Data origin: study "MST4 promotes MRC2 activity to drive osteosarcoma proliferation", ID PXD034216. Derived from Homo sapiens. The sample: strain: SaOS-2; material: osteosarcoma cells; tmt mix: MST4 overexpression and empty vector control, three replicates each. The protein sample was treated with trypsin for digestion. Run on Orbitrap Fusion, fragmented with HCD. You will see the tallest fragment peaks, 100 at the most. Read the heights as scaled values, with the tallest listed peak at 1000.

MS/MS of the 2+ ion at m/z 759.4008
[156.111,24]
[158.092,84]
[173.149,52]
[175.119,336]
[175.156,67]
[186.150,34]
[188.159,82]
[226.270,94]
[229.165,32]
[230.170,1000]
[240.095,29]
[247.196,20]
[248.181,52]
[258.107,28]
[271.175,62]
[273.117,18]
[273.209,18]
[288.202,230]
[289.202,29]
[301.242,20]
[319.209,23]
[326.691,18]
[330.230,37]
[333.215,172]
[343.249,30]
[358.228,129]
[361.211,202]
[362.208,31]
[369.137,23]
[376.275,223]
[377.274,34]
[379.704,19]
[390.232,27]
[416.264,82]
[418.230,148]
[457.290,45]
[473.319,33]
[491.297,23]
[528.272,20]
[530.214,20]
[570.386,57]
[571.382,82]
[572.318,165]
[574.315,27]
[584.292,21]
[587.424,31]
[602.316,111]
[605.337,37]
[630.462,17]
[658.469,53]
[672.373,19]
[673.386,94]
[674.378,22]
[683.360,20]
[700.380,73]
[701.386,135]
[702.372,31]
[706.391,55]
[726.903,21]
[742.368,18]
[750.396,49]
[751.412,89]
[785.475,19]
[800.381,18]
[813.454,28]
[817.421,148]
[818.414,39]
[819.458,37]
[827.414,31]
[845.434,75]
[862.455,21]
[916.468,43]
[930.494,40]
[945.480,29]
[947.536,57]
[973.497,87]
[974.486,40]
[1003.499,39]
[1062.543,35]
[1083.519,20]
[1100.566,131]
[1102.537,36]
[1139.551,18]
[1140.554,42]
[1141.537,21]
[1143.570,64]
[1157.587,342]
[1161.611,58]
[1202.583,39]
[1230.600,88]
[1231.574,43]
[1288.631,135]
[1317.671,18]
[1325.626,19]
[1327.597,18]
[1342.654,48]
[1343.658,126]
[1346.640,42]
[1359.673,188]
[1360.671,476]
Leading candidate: [TMT6plex]-MGPSVGSQQELR [98%]
PTMs: a TMT 6/10/11-plex tag on the N-terminus | Molecular formula: C60[13C]4H109N18[15N]O21S | Mass error: -0.0 ppm | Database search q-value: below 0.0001 | From protein: Mitotic checkpoint serine/threonine-protein kinase BUB1 (BUB1, O43683) | Species: Homo sapiens | Neutral mass: 1516.787 Da
Explained peaks: 230.170 tag ion | 1157.587 y_11 | 175.119 y_1 | 288.202 y_2 | 361.211 b_1 | 333.215 a_1 | 418.230 b_2 | 817.421 y_7 | 701.386 b_5 | 1100.566 y_10 | 602.316 b_4 | 673.386 a_5 | 1230.600 b_10 | 973.497 b_8 | 158.092 y_1-NH3 | 845.434 b_7 | 271.175 y_2-NH3 | 750.396 parent-H2O 2+ | 1140.554 y_11-NH3 | 390.232 a_2 | 528.272 y_4-NH3 | 800.381 y_7-NH3 | 273.117 int GSQ